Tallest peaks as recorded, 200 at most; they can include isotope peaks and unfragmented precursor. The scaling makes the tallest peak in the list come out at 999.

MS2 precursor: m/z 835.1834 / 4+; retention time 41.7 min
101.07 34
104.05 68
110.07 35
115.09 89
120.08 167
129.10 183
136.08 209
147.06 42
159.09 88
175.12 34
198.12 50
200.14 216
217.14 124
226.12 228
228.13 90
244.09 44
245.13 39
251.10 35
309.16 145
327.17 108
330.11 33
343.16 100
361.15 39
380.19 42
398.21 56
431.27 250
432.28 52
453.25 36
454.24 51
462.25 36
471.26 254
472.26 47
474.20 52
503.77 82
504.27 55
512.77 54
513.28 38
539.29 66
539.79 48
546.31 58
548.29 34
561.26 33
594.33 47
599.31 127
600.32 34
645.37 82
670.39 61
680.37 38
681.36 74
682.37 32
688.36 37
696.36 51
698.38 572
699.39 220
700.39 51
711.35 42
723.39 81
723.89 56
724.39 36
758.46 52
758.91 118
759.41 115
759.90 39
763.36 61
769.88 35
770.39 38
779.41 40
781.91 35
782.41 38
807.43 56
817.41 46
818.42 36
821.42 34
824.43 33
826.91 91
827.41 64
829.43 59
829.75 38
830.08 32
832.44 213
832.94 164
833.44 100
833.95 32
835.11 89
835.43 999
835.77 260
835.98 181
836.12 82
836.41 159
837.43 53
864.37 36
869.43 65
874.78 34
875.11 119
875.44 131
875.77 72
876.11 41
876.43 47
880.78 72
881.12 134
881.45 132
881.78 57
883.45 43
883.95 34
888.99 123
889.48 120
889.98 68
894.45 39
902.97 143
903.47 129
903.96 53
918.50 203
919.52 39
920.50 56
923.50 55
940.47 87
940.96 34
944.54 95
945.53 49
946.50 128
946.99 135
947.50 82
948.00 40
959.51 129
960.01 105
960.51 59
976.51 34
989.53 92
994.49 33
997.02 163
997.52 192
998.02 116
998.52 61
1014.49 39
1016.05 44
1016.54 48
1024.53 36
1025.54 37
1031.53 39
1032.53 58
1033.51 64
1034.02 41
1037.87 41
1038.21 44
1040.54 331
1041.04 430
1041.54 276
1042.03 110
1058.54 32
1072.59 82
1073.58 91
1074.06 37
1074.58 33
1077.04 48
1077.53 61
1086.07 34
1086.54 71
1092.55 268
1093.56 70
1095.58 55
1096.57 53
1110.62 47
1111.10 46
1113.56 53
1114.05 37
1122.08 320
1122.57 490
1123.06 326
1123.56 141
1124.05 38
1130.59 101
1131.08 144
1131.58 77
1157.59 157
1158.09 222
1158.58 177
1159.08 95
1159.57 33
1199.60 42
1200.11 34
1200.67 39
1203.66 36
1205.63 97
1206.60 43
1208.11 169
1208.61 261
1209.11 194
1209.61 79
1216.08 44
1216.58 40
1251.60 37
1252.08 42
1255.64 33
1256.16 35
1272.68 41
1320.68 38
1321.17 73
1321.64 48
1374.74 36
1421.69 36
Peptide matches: {"NIKDQVPQTAYSTDLFAACAKQWIVDQRK": "99%"}
Modifications: none
Mass error: +3.6 ppm
Share of listed intensity explained: 54%
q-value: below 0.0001
From protein: Sulfatase (Amuc_0451, B2UNH7)
Residues: 206-234
Measured neutral mass: 3336.704 Da
Order taken from the database: N1-I2, K3-D4, P7-Q8, C19-A20, Q27-K29
Fragment matches:
immonium Q 101.07
immonium F 120.08
y1-H2O 129.10
immonium Y 136.08
immonium W 159.09
int. PQ-CO 198.12
a2 200.14
int. PQ 226.12
b2 228.13
int. DQ 244.09
int. YS 251.10
int. PQT-H2O 309.16
int. PQT 327.17
int. DQV 343.16
y3 431.27
y3 M+1 432.28
b4-H2O 453.25
b4-NH3 454.24
b8(2+) 462.25
b4 471.26
b4 M+1 472.26
b9-H2O(2+) 503.77
b9-H2O(2+) M+1 504.27
b9(2+) 512.77
b9(2+) M+1 513.28
b10-H2O(2+) 539.29
b10-H2O(2+) M+1 539.79
y4 546.31
b10(2+) 548.29
b5 599.31
b5 M+1 600.32
y5 645.37
a6 670.39
b6-H2O 680.37
b6-NH3 681.36
b6 698.38
b6 M+1 699.39
b6 M+2 700.39
y12(2+) 723.39
y12(2+) M+1 723.89
y12(2+) M+2 724.39
y6 758.46
y13(2+) 758.91
y13(2+) M+1 759.41
y14(2+) 832.44
y14(2+) M+1 832.94
y14(2+) M+2 833.44
y14(2+) M+3 833.95
y23(3+) 880.78
y23(3+) M+1 881.12
y23(3+) M+2 881.45
y23(3+) M+3 881.78
y15(2+) 888.99
y15(2+) M+1 889.48
y15(2+) M+2 889.98
b8 923.50
y7 944.54
y16(2+) 946.50
y16(2+) M+1 946.99
y16(2+) M+2 947.50
y16(2+) M+3 948.00
y17(2+) 997.02
y17(2+) M+1 997.52
y17(2+) M+2 998.02
y17(2+) M+3 998.52
b9 1024.53
b9 M+1 1025.54
y18-H2O(2+) 1031.53
y18(2+) 1040.54
y18(2+) M+1 1041.04
y18(2+) M+2 1041.54
y18(2+) M+3 1042.03
y8 1072.59
b10 1095.58
b10 M+1 1096.57
y19-NH3(2+) 1113.56
y19(2+) 1122.08
y20(2+) 1157.59
y20(2+) M+1 1158.09
y20(2+) M+2 1158.58
y20(2+) M+3 1159.08
y21-NH3(2+) 1199.60
y9 1200.67
y21(2+) 1208.11
y21(2+) M+1 1208.61
y21(2+) M+2 1209.11
y21(2+) M+3 1209.61
y23(2+) 1320.68
y23(2+) M+1 1321.17
y11 1374.74

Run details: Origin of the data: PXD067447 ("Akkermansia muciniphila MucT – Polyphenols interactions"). Sample species: Akkermansia muciniphila ATCC BAA-835. Experimental condition: strain: MucT (ATCC BAA-835); material: cells; medium: basal medium; treatment: vehicle control; time: 12 h. Cleaved with trypsin. MS/MS on Orbitrap Exploris 480, fragmentation by HCD.